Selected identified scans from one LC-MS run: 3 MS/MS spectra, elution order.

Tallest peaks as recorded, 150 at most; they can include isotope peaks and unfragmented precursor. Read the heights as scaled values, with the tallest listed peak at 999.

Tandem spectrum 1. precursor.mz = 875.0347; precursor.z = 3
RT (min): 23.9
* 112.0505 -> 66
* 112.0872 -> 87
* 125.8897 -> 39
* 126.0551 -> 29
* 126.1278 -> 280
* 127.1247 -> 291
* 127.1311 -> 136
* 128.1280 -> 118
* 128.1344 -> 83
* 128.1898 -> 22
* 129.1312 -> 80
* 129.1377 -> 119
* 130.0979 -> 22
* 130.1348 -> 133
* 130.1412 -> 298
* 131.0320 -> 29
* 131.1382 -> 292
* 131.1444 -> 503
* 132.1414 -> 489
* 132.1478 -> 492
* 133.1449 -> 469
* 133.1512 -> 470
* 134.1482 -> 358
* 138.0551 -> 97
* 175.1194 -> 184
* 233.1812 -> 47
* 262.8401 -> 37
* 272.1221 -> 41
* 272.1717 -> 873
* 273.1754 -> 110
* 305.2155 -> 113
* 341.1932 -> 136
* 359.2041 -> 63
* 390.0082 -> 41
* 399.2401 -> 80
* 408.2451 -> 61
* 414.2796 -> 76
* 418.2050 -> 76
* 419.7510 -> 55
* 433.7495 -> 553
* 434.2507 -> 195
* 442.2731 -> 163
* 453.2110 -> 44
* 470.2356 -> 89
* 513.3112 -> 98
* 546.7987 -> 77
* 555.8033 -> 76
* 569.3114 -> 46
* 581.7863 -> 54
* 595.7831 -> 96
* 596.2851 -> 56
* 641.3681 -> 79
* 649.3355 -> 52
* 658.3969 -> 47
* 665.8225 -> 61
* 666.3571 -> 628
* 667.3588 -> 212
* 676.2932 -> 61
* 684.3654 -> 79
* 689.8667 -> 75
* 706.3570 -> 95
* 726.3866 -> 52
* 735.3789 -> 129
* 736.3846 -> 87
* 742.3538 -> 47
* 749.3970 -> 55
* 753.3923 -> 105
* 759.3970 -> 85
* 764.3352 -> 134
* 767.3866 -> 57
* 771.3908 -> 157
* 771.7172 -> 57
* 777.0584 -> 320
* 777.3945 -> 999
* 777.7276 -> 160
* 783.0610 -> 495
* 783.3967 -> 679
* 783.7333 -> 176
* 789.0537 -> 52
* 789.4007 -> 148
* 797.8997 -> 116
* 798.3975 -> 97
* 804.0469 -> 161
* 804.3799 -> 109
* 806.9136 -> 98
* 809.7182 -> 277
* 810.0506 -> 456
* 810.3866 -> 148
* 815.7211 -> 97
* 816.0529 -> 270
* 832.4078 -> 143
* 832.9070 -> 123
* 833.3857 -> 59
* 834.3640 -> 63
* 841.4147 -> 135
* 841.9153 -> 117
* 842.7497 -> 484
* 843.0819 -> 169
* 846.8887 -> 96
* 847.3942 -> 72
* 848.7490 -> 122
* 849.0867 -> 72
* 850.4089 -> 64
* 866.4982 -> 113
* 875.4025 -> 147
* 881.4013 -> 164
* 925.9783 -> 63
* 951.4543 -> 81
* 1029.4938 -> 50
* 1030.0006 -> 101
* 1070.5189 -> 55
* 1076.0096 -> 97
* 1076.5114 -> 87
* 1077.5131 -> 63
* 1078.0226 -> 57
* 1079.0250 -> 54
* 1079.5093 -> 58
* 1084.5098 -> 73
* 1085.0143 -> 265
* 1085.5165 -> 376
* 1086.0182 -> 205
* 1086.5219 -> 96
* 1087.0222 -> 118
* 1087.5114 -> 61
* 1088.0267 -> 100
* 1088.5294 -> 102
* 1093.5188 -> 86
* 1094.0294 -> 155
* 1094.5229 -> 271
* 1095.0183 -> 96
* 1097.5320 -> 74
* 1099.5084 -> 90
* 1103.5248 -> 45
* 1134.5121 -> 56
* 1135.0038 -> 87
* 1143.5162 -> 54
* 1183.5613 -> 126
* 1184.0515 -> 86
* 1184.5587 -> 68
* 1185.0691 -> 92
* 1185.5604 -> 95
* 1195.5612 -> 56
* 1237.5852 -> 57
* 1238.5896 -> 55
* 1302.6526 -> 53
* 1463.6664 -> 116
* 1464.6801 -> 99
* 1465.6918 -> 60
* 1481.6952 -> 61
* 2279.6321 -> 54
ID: (+304.21)-HAQRS(+79.97)PEASQTDS(+79.97)PVES(+79.97)PR (prob. 98%)
Chemical formula: C92[13C]7H163N30[15N]2O45P3
Organism: Homo sapiens
Measured neutral mass: 2622.082 Da
Matched peaks:
m/z 112.09: immonium R-NH3
m/z 126.13: reporter
m/z 127.12: reporter
m/z 127.13: reporter
m/z 128.13: reporter
m/z 128.13: reporter
m/z 129.13: reporter
m/z 129.14: reporter
m/z 130.13: reporter
m/z 130.14: reporter
m/z 131.14: reporter
m/z 131.14: reporter
m/z 132.14: reporter
m/z 132.15: reporter
m/z 133.14: reporter
m/z 133.15: reporter
m/z 134.15: reporter
m/z 175.12: y1
m/z 272.17: y2
m/z 273.18: y2 M+1
m/z 305.22: whole tag
m/z 341.19: y3-H3PO4
m/z 399.24: b4++
m/z 414.28: a1
m/z 433.75: b5-H3PO4++
m/z 434.25: b5-H3PO4++ M+1
m/z 442.27: b1
m/z 470.24: y4-H3PO4
m/z 513.31: b2
m/z 546.80: b7-H3PO4++
m/z 569.31: y5-H3PO4
m/z 595.78: b7++
m/z 596.29: b7++ M+1
m/z 641.37: b3
m/z 665.82: b9-H2O++
m/z 666.36: y6-H3PO4
m/z 667.36: y6-H3PO4 M+1
m/z 689.87: b10-H3PO4++
m/z 764.34: y6
m/z 797.90: b12-H3PO4++
m/z 798.40: b12-H3PO4++ M+1
m/z 846.89: b12++
m/z 847.39: b12++ M+1
m/z 866.50: b5-H3PO4
m/z 881.40: b13-H3PO4++

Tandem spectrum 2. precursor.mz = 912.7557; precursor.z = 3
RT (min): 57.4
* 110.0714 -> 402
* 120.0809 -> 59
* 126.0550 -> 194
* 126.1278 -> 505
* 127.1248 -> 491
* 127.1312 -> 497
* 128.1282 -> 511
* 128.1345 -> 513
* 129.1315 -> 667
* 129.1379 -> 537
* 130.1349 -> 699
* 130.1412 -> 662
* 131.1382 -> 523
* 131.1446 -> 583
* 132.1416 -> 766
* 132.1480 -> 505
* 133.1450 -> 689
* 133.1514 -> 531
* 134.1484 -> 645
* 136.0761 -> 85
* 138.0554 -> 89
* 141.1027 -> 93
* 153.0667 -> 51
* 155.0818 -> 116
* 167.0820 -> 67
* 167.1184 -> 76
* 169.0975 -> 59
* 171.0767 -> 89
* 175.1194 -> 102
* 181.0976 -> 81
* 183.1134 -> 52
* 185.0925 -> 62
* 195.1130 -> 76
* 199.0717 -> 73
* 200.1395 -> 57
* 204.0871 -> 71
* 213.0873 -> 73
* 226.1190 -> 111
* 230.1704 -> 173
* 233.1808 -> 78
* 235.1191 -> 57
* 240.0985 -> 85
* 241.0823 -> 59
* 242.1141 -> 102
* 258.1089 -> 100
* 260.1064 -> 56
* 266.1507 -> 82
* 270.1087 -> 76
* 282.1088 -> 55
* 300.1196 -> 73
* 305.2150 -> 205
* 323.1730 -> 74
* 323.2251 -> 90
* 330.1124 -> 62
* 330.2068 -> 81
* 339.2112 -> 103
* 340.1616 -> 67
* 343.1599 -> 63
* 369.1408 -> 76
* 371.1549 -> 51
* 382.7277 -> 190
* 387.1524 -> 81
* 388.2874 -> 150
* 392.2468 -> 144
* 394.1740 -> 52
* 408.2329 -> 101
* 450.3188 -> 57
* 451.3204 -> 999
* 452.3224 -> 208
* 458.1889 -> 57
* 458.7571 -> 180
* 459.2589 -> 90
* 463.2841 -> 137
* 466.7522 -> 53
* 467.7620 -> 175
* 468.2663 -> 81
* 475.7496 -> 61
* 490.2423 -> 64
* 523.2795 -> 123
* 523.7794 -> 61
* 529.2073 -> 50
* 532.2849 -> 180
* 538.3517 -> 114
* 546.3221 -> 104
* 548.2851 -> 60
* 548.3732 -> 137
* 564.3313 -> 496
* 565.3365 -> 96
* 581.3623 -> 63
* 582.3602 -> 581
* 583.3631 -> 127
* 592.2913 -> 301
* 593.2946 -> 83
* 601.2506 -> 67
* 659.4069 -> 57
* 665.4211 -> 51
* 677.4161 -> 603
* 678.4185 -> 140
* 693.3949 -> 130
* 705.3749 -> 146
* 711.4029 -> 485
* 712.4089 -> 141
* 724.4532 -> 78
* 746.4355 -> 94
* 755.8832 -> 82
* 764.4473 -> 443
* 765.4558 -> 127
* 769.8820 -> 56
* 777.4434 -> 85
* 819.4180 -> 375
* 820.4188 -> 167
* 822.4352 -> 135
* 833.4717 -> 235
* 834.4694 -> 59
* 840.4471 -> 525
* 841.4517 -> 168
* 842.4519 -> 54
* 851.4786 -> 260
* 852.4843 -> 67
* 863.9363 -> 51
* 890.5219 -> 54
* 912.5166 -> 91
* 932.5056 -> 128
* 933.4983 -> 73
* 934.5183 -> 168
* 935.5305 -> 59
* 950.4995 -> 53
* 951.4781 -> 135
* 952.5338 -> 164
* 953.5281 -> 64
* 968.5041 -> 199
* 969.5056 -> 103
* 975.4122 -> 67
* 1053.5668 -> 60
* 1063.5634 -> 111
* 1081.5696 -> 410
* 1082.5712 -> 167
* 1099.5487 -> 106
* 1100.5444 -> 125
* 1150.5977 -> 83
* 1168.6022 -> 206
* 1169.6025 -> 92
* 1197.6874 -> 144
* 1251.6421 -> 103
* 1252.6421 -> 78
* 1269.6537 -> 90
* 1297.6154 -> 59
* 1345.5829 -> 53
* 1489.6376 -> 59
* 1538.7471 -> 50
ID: (+304.21)-SATLSSTESTAS(+79.97)EMQEEMK(+304.21) via the M+1 peak (prob. 85%)
Chemical formula: C96[13C]14H186N23[15N]4O46PS2
Organism: Homo sapiens
Measured neutral mass: 2735.245 Da (M+1 peak)
Matched peaks:
m/z 126.13: reporter
m/z 127.12: reporter
m/z 127.13: reporter
m/z 128.13: reporter
m/z 128.13: reporter
m/z 129.13: reporter
m/z 129.14: reporter
m/z 130.13: reporter
m/z 130.14: reporter
m/z 131.14: reporter
m/z 131.14: reporter
m/z 132.14: reporter
m/z 132.15: reporter
m/z 133.15: reporter
m/z 133.15: reporter
m/z 134.15: reporter
m/z 240.10: int QE-H2O
m/z 258.11: int QE
m/z 260.11: int MQ
m/z 305.22: whole tag
m/z 369.14: int QEE-H2O
m/z 387.15: int QEE
m/z 392.25: b1
m/z 451.32: y1
m/z 452.32: y1 M+1
m/z 463.28: b2
m/z 475.75: y5-H2O++
m/z 546.32: b3-H2O
m/z 564.33: b3
m/z 565.34: b3 M+1
m/z 582.36: y2
m/z 583.36: y2 M+1
m/z 659.41: b4-H2O
m/z 677.42: b4
m/z 678.42: b4 M+1
m/z 693.39: y3-H2O
m/z 711.40: y3
m/z 712.41: y3 M+1
m/z 746.44: b5-H2O
m/z 764.45: b5
m/z 765.46: b5 M+1
m/z 822.44: y4-H2O
m/z 833.47: b6-H2O
m/z 834.47: b6-H2O M+1
m/z 840.45: y4
m/z 841.45: y4 M+1
m/z 842.45: y4 M+2
m/z 851.48: b6
m/z 852.48: b6 M+1
m/z 934.52: b7-H2O
m/z 950.50: y5-H2O
m/z 951.48: y5-NH3
m/z 952.53: b7
m/z 968.50: y5
m/z 969.51: y5 M+1
m/z 1063.56: b8-H2O
m/z 1081.57: b8
m/z 1082.57: b8 M+1
m/z 1099.55: y6
m/z 1100.54: y6 M+1
m/z 1150.60: b9-H2O
m/z 1168.60: b9
m/z 1169.60: b9 M+1
m/z 1251.64: b10-H2O
m/z 1252.64: b10-H2O M+1
m/z 1269.65: b10
m/z 1297.62: y8-H3PO4
m/z 1538.75: b13-H3PO4

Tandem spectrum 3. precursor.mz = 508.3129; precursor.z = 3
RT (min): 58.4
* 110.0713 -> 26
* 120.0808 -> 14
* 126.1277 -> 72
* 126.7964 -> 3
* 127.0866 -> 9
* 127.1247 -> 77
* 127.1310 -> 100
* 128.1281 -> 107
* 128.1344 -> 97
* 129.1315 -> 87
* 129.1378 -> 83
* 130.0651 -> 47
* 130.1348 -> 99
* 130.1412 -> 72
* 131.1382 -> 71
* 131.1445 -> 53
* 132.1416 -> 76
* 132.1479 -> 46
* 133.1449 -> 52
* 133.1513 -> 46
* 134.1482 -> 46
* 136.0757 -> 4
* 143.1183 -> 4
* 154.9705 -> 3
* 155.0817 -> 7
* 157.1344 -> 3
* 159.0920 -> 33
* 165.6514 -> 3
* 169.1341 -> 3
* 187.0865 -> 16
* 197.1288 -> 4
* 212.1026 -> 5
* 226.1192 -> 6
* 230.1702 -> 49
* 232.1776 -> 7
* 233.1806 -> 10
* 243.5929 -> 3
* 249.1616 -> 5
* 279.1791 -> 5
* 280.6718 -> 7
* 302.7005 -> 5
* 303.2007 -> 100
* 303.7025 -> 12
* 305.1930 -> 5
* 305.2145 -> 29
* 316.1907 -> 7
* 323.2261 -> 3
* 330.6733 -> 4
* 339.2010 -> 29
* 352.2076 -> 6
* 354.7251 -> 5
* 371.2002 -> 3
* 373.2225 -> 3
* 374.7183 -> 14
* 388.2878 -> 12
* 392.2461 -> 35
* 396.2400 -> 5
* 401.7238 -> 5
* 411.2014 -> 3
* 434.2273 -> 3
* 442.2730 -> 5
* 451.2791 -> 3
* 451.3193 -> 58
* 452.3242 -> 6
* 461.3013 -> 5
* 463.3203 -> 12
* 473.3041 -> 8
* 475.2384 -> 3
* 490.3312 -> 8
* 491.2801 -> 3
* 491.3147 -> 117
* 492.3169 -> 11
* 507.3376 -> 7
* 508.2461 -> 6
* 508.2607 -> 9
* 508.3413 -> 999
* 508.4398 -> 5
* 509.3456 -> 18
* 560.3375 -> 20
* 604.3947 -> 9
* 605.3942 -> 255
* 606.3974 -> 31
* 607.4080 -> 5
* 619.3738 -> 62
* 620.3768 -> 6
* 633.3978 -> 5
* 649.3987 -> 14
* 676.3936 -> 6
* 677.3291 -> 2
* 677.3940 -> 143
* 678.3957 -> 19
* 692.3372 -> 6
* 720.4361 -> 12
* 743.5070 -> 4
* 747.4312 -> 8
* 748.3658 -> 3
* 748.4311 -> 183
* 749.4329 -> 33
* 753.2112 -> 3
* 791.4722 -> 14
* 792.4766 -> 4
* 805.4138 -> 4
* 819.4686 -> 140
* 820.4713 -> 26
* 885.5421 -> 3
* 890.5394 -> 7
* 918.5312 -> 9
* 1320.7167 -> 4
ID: (+304.21)-SVWAAVPGK(+304.21) (prob. 99%)
Chemical formula: C59[13C]14H117N13[15N]4O17
Organism: Homo sapiens
Measured neutral mass: 1521.917 Da
Matched peaks:
m/z 126.13: reporter
m/z 127.09: int PG-CO
m/z 127.12: reporter
m/z 127.13: reporter
m/z 128.13: reporter
m/z 128.13: reporter
m/z 129.13: reporter
m/z 129.14: reporter
m/z 130.13: reporter
m/z 130.14: reporter
m/z 131.14: reporter
m/z 131.14: reporter
m/z 132.14: reporter
m/z 132.15: reporter
m/z 133.14: reporter
m/z 133.15: reporter
m/z 134.15: reporter
m/z 155.08: int PG
m/z 159.09: immonium W
m/z 169.13: int VP-CO
m/z 197.13: int VP
m/z 303.20: y3++
m/z 303.70: y3++ M+1
m/z 305.21: whole tag
m/z 339.20: int AAVP
m/z 392.25: b1
m/z 451.32: y1
m/z 452.32: y1 M+1
m/z 463.32: a2
m/z 473.30: b2-H2O
m/z 490.33: y2-H2O
m/z 491.31: b2
m/z 492.32: b2 M+1
m/z 605.39: y3
m/z 606.40: y3 M+1
m/z 649.40: a3
m/z 677.39: b3
m/z 678.40: b3 M+1
m/z 720.44: a4
m/z 748.43: b4
m/z 749.43: b4 M+1
m/z 791.47: a5
m/z 792.48: a5 M+1
m/z 819.47: b5
m/z 820.47: b5 M+1
m/z 890.54: a6
m/z 918.53: b6

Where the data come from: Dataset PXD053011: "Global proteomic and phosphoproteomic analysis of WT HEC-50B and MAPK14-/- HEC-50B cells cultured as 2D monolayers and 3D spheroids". Species sampled: Homo sapiens. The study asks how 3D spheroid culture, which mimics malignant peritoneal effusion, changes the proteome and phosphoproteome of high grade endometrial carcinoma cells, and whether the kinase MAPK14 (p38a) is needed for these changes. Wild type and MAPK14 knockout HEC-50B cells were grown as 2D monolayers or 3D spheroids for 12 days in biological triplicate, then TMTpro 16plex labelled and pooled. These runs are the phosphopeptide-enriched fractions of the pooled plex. Sample conditions: strain: HEC-50B; material: cells; time: 12 days culture; extract: phosphopeptides (Fe-NTA enrichment); mixed conditions: wild type and MAPK14 knockout, 2D monolayer and 3D spheroid; fraction: 2. Digestion of the proteins employed trypsin. The instrument was Orbitrap Exploris 480, and the fragmentation method was HCD.